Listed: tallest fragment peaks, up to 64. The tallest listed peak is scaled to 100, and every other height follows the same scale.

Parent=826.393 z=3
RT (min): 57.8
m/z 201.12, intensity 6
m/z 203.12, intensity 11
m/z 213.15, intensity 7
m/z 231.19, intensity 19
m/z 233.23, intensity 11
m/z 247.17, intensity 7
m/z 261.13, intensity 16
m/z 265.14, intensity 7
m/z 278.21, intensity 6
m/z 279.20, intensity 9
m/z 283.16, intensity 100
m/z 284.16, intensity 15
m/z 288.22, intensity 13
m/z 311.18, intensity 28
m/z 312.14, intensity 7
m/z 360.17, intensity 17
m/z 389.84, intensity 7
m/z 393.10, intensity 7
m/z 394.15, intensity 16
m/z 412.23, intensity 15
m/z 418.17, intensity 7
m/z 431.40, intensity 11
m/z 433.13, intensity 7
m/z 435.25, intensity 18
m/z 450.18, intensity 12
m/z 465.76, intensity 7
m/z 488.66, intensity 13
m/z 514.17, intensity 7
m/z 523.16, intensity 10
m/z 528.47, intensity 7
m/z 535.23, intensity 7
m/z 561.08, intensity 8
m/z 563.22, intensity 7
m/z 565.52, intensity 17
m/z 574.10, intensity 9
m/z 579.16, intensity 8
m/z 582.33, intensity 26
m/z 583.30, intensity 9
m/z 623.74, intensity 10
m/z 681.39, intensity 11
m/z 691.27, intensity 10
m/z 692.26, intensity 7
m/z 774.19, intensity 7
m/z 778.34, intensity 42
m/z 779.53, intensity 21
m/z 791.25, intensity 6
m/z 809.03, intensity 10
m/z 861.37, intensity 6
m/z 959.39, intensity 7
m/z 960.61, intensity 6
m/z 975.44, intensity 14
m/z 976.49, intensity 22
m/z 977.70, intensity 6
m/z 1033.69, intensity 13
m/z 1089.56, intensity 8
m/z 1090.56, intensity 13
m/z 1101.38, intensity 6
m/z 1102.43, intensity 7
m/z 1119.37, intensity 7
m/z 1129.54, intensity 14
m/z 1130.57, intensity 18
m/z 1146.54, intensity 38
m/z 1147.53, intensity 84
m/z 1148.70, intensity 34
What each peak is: [(288.22, "y2"), (435.25, "y3"), (582.33, "y4"), (681.39, "y5"), (778.34, "y6"), (389.84, "y6^2+"), (861.37, "y7"), (431.40, "y7^2+"), (975.44, "y8"), (1089.56, "y9"), (1146.54, "y10"), (574.10, "y10^2+"), (623.74, "y11^2+"), (1033.69, "y18^2+"), (311.18, "b2"), (412.23, "b3"), (1119.37, "b9"), (809.03, "b14^2+"), (418.17, "y3-NH3"), (1129.54, "y10-NH3"), (394.15, "b3-H2O"), (523.16, "b4-H2O"), (1101.38, "b9-H2O"), (1102.43, "b9-NH3"), (283.16, "a2"), (976.49, "a8"), (583.30, "y4 isotope"), (779.53, "y6 isotope")]
Peptide: FYTEEGNYDIVGNNT[-18.0106]PVFFIR, probability 90%
Modified residues: dehydration on T15 | Formula: C116H161N27O34 | Calculated monoisotopic mass: 2476.1699 Da | Backbone bonds with an ion: 13 of 20 | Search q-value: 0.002 | Organism: Bacillus subtilis

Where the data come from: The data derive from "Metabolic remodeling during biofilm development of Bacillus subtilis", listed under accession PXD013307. Sample species: Bacillus subtilis subsp. subtilis NCIB 3610 = ATCC 6051 = DSM 10. Recorded for this sample: strain: NCIB 3610; material: pellicle biofilm cells; time: 28 h. Digestion enzyme: trypsin. The peptide ions were fragmented by HCD. Low-resolution MS/MS; allow 0.5 m/z on fragment masses.